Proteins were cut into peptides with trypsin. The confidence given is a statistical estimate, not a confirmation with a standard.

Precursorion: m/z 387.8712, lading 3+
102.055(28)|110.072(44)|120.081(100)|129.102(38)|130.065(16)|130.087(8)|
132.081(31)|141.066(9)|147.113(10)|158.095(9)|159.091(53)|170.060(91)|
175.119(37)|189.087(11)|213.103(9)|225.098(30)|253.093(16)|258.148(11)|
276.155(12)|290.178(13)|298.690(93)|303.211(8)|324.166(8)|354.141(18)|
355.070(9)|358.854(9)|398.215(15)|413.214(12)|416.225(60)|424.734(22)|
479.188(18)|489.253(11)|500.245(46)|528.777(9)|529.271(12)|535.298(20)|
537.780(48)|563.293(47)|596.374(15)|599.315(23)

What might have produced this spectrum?
RASTFVSHEK
Confidence in the match: near certain, 99%

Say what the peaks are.
102.055 = imm. E, 110.072 = imm. H, 120.081 = imm. F, 129.102 = y1-H2O, 130.087 = y1-NH3, 147.113 = y1, 158.095 = b3++, 258.148 = y2-H2O, 276.155 = y2, 324.166 = internal VSH, 354.141 = internal SHE, 398.215 = b4-H2O, 413.214 = y3, 416.225 = b4, 500.245 = y4, 535.298 = a5, 563.293 = b5, 599.315 = y5